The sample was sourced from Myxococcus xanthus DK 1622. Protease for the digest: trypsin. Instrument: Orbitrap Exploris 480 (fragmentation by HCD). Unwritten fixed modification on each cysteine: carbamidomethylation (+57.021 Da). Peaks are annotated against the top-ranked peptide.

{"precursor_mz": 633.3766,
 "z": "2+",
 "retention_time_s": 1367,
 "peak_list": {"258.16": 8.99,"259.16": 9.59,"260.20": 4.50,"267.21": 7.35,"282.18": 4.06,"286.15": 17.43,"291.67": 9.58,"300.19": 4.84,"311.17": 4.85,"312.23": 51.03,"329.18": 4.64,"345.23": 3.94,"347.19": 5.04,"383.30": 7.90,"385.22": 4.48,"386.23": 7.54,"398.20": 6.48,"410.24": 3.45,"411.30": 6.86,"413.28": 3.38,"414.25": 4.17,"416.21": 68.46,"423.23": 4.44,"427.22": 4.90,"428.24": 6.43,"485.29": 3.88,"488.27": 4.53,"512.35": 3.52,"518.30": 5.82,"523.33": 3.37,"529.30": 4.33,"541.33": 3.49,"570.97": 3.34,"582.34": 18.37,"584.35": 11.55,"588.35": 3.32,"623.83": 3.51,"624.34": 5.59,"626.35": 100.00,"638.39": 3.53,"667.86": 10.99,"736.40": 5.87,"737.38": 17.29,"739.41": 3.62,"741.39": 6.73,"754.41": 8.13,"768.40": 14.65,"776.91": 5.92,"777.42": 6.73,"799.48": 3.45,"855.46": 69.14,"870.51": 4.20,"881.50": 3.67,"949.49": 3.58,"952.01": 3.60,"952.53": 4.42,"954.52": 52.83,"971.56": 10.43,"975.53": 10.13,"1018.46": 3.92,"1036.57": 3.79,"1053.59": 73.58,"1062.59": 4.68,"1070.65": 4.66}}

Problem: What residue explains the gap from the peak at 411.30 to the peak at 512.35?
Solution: The peaks are 101.05 apart, matching threonine (T) with residue mass 101.05.

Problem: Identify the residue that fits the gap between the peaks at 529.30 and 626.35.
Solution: Gap: 97.05 | Match: proline (P) | Residue mass: 97.05

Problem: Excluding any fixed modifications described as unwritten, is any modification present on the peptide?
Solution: Negative.

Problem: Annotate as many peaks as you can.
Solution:
| m/z | ion |
|---|---|
| 282.18 | internal-VVT-H2O |
| 300.19 | internal-VVT |
| 311.17 | internal-VTQ-H2O |
| 312.23 | b(3)+ |
| 329.18 | internal-VTQ |
| 383.30 | a(4)+ |
| 398.20 | y(4)-H2O+ |
| 411.30 | b(4)+ |
| 416.21 | y(4)+ |
| 423.23 | internal-PLPD |
| 512.35 | b(5)+ |
| 518.30 | y(10)-H2O++ |
| 529.30 | y(5)+ |
| 626.35 | y(6)+ |
| 736.40 | y(7)-H2O+ |
| 737.38 | y(7)-NH3+ |
| 754.41 | y(7)+ |
| 855.46 | y(8)+ |
| 954.52 | y(9)+ |
| 1036.57 | y(10)-NH3+ |
| 1053.59 | y(10)+ |

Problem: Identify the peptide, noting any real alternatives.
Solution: LVVVTQPLPDGK - secure

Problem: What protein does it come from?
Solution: Lipoprotein (MXAN_6521, Q1CY79), residues 40 to 51.

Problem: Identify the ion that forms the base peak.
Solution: The peak at m/z 626.35 is assigned to y(6)+, which represents the last 6 residues (PLPDGK), charge 1+.

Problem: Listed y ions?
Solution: y4, y5, y6, y7, y8, y9 and y10.

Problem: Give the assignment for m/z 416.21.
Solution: The peak at m/z 416.21 belongs to y(4)+, i.e. the last 4 residues (PDGK), charge 1+.